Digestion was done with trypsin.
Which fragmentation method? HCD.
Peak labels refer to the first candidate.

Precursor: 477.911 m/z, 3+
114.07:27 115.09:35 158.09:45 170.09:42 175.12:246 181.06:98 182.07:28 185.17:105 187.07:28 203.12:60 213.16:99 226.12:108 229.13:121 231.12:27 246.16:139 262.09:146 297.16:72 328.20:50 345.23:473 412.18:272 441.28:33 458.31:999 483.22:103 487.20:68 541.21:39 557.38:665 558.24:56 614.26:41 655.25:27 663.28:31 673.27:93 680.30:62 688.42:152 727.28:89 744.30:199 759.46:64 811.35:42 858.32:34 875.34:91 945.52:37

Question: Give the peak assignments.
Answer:
y1: 175.12
y2: 246.16
y3: 345.23
y4: 458.31
y5: 557.38
y6: 688.42
y7: 759.46
y9: 945.52
b2: 262.09
b4: 487.20
b6: 673.27
b7: 744.30
b8: 875.34
y1-NH3: 158.09
y2-NH3: 229.13
y3-NH3: 328.20
y4-NH3: 441.28
b5-NH3: 541.21
b6-H2O: 655.25
b7-CH4SO: 680.30
b7-NH3: 727.28
b8-CH4SO: 811.35
b8-NH3: 858.32
VL-CO internal: 185.17
AD internal: 187.07
MV-CO internal: 203.12
VL internal: 213.16
PQ internal: 226.12
MV internal: 231.12
PQA internal: 297.16
PQAD internal: 412.18
PQADA internal: 483.22
PQADAM internal: 614.26

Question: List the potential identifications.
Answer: NM(ox)PQADAMVLVAR
Confidence: very high
Alternative assignments: n/a

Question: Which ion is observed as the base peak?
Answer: The peak at m/z 458.31 is assigned to y4, which represents the last 4 residues (LVAR), charge 1+.

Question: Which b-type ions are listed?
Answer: b2, b4, b6, b7 and b8.